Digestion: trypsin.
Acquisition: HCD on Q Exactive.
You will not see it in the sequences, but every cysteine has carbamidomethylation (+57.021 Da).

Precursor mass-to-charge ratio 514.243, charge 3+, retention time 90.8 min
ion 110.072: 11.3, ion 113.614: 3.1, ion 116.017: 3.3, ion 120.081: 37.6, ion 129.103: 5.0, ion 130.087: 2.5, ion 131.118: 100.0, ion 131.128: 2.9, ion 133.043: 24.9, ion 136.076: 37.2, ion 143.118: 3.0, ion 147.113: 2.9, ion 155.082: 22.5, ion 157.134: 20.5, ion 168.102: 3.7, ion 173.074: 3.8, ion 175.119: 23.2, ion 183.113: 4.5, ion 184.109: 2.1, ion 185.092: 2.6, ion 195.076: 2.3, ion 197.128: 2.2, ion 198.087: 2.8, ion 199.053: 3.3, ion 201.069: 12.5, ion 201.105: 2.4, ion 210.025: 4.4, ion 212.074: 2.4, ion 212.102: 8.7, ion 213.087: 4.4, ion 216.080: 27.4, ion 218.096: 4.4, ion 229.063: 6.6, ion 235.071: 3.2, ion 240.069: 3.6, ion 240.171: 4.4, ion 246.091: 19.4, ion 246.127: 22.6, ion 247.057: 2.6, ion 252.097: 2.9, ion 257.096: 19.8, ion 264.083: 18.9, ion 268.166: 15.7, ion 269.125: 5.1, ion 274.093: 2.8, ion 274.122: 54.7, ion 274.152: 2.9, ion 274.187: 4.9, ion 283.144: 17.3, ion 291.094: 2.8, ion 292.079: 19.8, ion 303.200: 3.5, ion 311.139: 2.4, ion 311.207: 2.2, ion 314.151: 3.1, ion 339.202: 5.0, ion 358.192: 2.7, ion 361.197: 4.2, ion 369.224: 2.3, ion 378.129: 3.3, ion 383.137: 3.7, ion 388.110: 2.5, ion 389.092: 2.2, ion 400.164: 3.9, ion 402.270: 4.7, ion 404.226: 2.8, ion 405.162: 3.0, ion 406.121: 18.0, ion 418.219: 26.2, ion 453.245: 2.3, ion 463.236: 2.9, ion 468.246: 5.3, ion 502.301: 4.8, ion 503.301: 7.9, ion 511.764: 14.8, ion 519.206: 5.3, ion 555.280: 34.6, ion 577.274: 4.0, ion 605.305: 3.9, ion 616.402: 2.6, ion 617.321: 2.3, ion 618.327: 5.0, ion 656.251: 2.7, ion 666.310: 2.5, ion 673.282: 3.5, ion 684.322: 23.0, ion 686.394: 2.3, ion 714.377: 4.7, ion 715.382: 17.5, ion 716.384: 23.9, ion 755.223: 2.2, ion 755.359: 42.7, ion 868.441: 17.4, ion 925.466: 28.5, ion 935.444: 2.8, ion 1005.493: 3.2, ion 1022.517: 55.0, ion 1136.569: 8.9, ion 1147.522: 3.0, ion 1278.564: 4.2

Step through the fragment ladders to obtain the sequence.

The precursor at m/z 514.243 with charge 3+ has a neutral mass of 1539.707 Da.

y series (read from the C-terminus; start 19.018, water plus a proton):
y1 175.119: +156.101 = R
y2 361.197: +186.078 = W
y3 418.219: +57.022 = G
y4 555.280: +137.061 = H
y5 684.322: +129.042 = E
y6 755.359: +71.037 = A
y7 868.441: +113.082 = L/I
y8 925.466: +57.025 = G
y9 1022.517: +97.051 = P
y10 1136.569: +114.052 = N
End of the y ladder to MH+: 404.15 = a stretch of undetermined residues

b series, N-terminal end first, starting from the mass of a proton (1.007):
b2 274.122: +273.115 = a gap consistent with C(+57.02) + L/I, or S + W
b3 405.162: +131.040 = M
b4 519.206: +114.044 = N
b6 673.282: +154.076 = a gap consistent with G + P

From these steps alone: [gap 273.115]MNPGLAEHGWR. L is written for L/I.

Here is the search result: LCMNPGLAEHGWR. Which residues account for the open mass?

The gap of 273.115 is LC(+57.02), calculated 273.115.
Peptide mass: 1539.707 Da (calculated).

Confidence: 99%
Peak identities: y9 (1022.517); b2 (274.122); y6 (755.359); y4 (555.280); y8 (925.466); y3 (418.219); immonium C(cam) (133.043); y1 (175.119); y5 (684.322); a2 (246.127); internal CMN (406.121); y7 (868.441); internal PGL (268.166); y9^2+ (511.764); immonium H (110.072); y10 (1136.569); b4 (519.206); internal PGLAE (468.246); internal NPG (269.125); internal PGLA (339.202); y2 (361.197); internal PGLAEH (605.305); internal MNPG (400.164); b6 (673.282); y9-NH3 (1005.493); b3 (405.162); y8^2+ (463.236); b6-NH3 (656.251); y5-H2O (666.310)